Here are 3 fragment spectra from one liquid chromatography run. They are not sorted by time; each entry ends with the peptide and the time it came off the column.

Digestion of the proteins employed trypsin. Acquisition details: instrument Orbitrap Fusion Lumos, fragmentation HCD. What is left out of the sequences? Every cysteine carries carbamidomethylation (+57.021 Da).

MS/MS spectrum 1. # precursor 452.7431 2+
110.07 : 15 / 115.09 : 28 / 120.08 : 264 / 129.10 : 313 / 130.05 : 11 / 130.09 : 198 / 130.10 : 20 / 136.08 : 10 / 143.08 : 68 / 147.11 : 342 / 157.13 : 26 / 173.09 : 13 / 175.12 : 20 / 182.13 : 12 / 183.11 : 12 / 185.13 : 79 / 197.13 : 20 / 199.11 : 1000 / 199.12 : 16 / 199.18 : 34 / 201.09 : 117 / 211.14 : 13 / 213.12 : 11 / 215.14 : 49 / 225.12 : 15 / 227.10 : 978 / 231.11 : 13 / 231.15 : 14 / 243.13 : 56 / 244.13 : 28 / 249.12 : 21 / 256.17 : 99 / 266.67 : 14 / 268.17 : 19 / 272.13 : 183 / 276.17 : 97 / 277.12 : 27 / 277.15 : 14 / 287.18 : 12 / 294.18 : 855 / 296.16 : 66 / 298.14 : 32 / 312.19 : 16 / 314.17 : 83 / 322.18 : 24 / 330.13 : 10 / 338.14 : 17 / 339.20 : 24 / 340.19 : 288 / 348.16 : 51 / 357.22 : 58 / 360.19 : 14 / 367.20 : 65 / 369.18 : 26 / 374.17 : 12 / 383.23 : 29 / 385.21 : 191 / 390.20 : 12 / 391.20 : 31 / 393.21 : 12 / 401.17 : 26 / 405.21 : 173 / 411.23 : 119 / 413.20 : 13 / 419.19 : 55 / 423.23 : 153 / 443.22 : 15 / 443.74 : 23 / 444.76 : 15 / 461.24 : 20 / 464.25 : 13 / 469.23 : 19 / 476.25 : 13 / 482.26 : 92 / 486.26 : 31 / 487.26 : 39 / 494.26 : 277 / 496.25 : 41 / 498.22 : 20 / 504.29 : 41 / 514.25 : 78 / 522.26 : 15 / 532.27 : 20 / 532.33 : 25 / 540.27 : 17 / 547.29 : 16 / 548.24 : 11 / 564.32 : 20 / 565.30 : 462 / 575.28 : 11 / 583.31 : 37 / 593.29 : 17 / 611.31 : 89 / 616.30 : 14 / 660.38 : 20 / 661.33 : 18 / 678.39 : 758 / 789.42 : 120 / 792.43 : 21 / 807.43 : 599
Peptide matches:
1. PELAAEFK 0.99
Ions assigned: 115.09 [internal-AA-28] | 120.08 [immonium F] | 129.10 [y1-18] | 130.09 [y1-17] | 130.10 [y1-18 M+1] | 143.08 [internal-AA] | 147.11 [y1] | 157.13 [internal-LA-28] | 173.09 [internal-AE-28] | 185.13 [internal-LA] | 199.11 [a2] | 201.09 [internal-AE] | 215.14 [internal-EL-28] | 225.12 [internal-EL-18] | 227.10 [b2] | 243.13 [internal-EL] | 249.12 [internal-EF-28] | 256.17 [internal-LAA] | 272.13 [internal-AAE] | 276.17 [y2-18] | 277.12 [internal-EF] | 277.15 [y2-17] | 294.18 [y2] | 296.16 [internal-ELA-18] | 312.19 [a3] | 314.17 [internal-ELA] | 322.18 [b3-18] | 340.19 [b3] | 348.16 [internal-AEF] | 383.23 [a4] | 385.21 [internal-ELAA] | 393.21 [b4-18] | 405.21 [y3-18] | 411.23 [b4] | 419.19 [internal-AAEF] | 423.23 [y3] | 443.74 [prec-18^2] | 464.25 [b5-18] | 476.25 [y4-18] | 482.26 [b5] | 494.26 [y4] | 547.29 [y5-18] | 565.30 [y5] | 583.31 [a6] | 593.29 [b6-18] | 611.31 [b6] | 660.38 [y6-18] | 678.39 [y6] | 789.42 [y7-18] | 807.43 [y7]
tR = 48.7 min

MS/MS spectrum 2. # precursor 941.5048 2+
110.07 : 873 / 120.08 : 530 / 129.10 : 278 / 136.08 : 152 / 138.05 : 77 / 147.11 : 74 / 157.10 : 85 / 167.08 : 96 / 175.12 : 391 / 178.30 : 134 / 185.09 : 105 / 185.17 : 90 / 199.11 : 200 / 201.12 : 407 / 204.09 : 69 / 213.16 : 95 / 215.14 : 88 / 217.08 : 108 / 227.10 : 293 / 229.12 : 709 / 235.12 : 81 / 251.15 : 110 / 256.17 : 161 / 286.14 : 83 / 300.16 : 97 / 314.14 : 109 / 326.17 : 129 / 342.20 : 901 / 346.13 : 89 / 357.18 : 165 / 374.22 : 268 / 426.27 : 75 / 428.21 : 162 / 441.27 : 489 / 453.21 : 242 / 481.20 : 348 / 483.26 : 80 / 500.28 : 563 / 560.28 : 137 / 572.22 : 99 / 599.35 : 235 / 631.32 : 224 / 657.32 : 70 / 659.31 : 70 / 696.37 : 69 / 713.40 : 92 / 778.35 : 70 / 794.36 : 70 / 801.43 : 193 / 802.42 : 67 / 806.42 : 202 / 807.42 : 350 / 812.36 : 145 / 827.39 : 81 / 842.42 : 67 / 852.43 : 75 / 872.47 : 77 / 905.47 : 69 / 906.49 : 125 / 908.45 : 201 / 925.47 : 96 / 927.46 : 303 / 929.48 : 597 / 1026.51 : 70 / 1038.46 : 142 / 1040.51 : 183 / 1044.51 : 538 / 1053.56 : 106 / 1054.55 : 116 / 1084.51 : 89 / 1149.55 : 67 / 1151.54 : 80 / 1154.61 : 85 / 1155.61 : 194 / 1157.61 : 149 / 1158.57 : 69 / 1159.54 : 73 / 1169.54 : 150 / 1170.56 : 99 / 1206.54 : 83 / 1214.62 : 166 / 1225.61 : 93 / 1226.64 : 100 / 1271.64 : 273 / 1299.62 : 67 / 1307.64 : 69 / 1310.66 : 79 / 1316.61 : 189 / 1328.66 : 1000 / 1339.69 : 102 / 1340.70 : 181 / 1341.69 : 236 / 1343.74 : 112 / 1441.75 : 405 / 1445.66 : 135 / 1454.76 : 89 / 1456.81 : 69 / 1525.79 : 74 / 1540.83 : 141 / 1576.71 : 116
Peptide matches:
1. DLIVIGGGIN[Deamidated]GAGIAADAAGR 0.99
Ions assigned: 175.12 [y1] | 201.12 [a2] | 229.12 [b2] | 256.17 [internal-IAA] | 286.14 [internal-GIN[Deamidated]] | 342.20 [b3] | 357.18 [internal-IN[Deamidated]GA] | 374.22 [y4] | 441.27 [b4] | 560.28 [y6] | 631.32 [y7] | 801.43 [y9] | 872.47 [y10] | 929.48 [y11] | 1026.51 [y12-18] | 1044.51 [y12] | 1157.61 [y13] | 1214.62 [y14] | 1271.64 [y15] | 1310.66 [y16-18] | 1328.66 [y16] | 1441.75 [y17] | 1540.83 [y18]
tR = 55.2 min

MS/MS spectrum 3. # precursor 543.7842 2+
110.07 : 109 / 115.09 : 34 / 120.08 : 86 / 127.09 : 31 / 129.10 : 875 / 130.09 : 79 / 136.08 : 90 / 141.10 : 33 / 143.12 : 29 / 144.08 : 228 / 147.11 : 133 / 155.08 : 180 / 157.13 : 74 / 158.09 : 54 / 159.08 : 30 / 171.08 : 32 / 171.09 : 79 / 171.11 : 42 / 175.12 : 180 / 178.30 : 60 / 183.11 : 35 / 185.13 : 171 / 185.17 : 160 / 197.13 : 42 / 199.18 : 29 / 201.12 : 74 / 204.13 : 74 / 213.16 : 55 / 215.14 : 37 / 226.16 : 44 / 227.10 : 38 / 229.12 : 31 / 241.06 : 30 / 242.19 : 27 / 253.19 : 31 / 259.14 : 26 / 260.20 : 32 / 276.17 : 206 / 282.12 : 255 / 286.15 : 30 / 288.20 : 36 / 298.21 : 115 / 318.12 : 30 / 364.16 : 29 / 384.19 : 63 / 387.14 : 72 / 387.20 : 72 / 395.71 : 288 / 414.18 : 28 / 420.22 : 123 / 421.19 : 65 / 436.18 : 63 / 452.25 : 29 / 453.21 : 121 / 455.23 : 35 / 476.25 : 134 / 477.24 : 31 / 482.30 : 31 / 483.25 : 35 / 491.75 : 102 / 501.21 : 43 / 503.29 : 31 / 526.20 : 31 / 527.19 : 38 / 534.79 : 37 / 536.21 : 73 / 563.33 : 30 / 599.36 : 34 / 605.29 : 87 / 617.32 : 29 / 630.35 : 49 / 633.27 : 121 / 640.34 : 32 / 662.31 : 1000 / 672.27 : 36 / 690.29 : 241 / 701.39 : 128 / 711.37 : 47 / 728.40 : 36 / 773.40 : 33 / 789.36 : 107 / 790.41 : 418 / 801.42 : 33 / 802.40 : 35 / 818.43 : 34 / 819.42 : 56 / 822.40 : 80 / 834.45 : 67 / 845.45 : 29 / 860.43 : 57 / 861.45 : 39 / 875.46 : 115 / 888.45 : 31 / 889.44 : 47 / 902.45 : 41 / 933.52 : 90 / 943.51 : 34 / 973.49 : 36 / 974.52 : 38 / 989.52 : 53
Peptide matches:
1. IALVGPN[Deamidated]GCGK 0.99
Ions assigned: 129.10 [y1-18] | 130.09 [y1-17] | 147.11 [y1] | 157.13 [a2] | 185.13 [b2] | 204.13 [y2] | 298.21 [b3] | 364.16 [y3] | 421.19 [y4] | 536.21 [y5] | 633.27 [y6] | 690.29 [y7] | 789.36 [y8]
tR = 23.4 min